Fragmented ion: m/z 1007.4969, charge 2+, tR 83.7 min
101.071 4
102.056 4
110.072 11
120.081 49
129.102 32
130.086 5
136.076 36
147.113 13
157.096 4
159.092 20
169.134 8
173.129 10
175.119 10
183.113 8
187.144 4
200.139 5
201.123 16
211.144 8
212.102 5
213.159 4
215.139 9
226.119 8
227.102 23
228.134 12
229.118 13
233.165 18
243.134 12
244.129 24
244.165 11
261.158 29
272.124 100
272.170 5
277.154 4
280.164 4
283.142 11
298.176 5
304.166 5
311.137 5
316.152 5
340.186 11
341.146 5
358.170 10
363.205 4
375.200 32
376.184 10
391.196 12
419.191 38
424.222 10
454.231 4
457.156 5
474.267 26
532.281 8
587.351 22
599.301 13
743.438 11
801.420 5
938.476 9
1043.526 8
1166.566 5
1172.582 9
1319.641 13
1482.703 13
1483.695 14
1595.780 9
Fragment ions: y1 = 147.113, y2 = 261.158, y3 = 375.200, y4 = 474.267, y5 = 587.351, y7 = 743.438, y11 = 1172.582, y12 = 1319.641, y13 = 1482.703, y14 = 1595.780, b3 = 272.124, b4 = 419.191, b5 = 532.281, y1-H2O = 129.102, y1-NH3 = 130.086, y3-NH3 = 358.170, a3 = 244.129, a4 = 391.196, int. GV = 157.096, int. VI = 213.159, int. AGV = 228.134, int. IY = 277.154, int. YF-CO = 283.142, int. GVF = 304.166, int. YF = 311.137, int. FIY = 424.222, imm(E) = 102.056, imm(F) = 120.081, imm(Y) = 136.076, y13 isotope = 1483.695
Top hit: DGVFIYFEDNAGVIVNNK - 0.99
Error: -2.5 ppm
Matched intensity: 65%
Bonds covered: 11 of 17
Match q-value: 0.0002
Measured neutral mass: 2012.979 Da

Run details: Source organism: Drosophila melanogaster. Digestion was done with trypsin. Instrument: Q Exactive; fragmentation: HCD.